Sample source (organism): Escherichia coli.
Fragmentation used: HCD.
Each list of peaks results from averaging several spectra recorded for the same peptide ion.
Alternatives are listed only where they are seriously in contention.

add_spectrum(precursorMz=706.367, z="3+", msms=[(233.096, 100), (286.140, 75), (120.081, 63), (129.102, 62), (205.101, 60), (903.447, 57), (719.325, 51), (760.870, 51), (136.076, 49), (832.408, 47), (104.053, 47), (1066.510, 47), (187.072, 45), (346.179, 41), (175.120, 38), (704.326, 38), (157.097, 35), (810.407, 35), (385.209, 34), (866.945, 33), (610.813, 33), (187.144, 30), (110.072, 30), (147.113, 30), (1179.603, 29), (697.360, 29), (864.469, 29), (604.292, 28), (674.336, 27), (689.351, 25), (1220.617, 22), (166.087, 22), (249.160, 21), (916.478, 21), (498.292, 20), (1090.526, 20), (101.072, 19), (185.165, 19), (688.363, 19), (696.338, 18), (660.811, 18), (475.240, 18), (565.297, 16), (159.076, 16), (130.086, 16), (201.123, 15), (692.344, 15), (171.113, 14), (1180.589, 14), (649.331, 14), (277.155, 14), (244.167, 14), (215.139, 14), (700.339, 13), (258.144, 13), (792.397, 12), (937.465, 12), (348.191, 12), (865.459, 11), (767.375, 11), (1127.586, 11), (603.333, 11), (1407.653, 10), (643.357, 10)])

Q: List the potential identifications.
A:
- DAVVLVISTEGDTDVKHYR (prob. 99%)

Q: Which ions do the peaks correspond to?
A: y1 175.120, y3 475.240, y4 603.333, y9 1090.526, y11^2 660.811, y12 1407.653, y12^2 704.326, y13^2 760.870, y14^2 810.407, y15^2 866.945, y16^2 916.478, b2 187.072, b3 286.140, b4 385.209, b5 498.292, a2 159.076, a3 258.144, Imm-H 110.072, Imm-Y 136.076

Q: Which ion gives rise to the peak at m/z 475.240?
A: What appears at m/z 475.240 is y3, namely the last 3 residues (HYR), charge 1+.

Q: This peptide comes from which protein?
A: Diaminopropionate ammonia-lyase (ygeX, P66899), residues 368 to 386.